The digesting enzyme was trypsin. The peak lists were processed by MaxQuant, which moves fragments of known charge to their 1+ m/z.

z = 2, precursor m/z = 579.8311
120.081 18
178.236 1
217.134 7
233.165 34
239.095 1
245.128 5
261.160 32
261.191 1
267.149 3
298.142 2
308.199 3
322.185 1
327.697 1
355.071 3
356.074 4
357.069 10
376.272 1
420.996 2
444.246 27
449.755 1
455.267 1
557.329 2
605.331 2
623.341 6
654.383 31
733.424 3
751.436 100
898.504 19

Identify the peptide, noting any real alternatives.
LFFPPLPAEK (confidence 0.99)

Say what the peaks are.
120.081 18 imm. F
178.236 1 ?
217.134 7 int. FP-CO
233.165 34 a2
239.095 1 ?
245.128 5 int. FP
261.160 32 b2
261.191 1 ?
267.149 3 ?
298.142 2 int. PAE
308.199 3 int. PPL
322.185 1 ?
327.697 1 y6 2+
355.071 3 ?
356.074 4 ?
357.069 10 ?
376.272 1 ?
420.996 2 ?
444.246 27 y4
449.755 1 y8 2+
455.267 1 int. FPPL
557.329 2 y5
605.331 2 int. PPLPAE
623.341 6 ?
654.383 31 y6
733.424 3 y7-H2O
751.436 100 y7
898.504 19 y8